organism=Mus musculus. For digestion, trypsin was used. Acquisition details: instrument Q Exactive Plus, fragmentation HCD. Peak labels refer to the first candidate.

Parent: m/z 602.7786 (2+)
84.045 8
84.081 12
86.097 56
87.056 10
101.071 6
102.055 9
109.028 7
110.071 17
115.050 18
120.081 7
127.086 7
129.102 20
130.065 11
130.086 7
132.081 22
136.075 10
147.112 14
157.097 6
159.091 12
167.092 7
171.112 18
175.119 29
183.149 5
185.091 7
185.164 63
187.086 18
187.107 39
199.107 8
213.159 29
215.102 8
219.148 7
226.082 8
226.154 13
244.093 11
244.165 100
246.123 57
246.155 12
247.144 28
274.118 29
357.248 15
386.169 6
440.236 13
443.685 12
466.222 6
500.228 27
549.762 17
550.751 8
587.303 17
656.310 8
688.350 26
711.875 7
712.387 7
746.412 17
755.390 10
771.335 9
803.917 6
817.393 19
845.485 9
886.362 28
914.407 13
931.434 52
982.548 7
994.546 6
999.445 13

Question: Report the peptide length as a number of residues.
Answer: It has 9 residues.

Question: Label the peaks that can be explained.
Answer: Imm-E-H2O at 84.045, Imm-N at 87.056, Imm-E at 102.055, Imm-H at 110.071, Imm-F at 120.081, Imm-W at 159.091, y1 at 175.119, a2 at 246.123, y2 at 246.155, b2 at 274.118, y3 at 440.236, y7(2+) at 466.222, y8-NH3(2+) at 550.751, y4 at 587.303, y5 at 688.350, y6 at 817.393, y7-NH3 at 914.407, y7 at 931.434

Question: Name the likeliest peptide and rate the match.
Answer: SWNETFH(+57.02)AR
Certainty: 90%

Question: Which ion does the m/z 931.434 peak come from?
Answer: The ion observed at m/z 931.434 is y7. It represents the last 7 residues (NETFHAR), charge 1+.

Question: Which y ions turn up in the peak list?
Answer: y1, y2, y3, y4, y5, y6 and y7.